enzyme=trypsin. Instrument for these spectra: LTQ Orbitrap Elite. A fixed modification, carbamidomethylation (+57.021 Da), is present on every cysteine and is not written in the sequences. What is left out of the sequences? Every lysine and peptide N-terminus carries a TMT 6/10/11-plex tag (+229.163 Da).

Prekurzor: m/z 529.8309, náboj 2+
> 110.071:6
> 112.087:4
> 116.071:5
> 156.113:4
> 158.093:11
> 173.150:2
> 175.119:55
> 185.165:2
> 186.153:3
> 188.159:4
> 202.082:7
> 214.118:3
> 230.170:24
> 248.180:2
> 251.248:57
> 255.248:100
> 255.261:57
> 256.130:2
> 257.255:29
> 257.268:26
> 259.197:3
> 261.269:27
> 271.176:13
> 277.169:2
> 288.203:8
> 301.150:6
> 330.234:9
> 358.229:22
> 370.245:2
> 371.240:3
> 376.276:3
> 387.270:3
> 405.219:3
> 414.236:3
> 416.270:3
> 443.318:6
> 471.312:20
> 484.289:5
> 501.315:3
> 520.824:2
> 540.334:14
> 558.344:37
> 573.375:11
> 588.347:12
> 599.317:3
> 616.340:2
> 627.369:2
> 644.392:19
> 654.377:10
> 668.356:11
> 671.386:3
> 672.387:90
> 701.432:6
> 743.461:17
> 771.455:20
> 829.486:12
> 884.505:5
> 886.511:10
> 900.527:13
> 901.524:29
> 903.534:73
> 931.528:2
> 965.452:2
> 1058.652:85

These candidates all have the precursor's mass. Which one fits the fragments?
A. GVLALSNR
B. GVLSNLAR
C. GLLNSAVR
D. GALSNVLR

Answer D: GALSNVLR. b and y ions matched in the spectrum: 1 for A, 1 for B, 1 for C and 11 for D.

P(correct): 0.99
Labelled peaks: b5 = 672.387, p = 1058.652, y1 = 175.119, b4 = 558.344, cleaved tag = 230.170, b2 = 358.229, b6 = 771.455, b3 = 471.312, a5 = 644.392, a6 = 743.461, b4-H2O = 540.334, y2-NH3 = 271.176, y5 = 588.347, y1-NH3 = 158.093, b5-H2O = 654.377, a2 = 330.234, y2 = 288.203, a3 = 443.318, y6 = 701.432, int(SNV) = 301.150, y4-NH3 = 484.289, imm R-NH3 = 112.087, y4 = 501.315, y3 = 387.270, int(LSNV) = 414.236, a1 = 259.197, p-H2O^2+ = 520.824, y3-NH3 = 370.245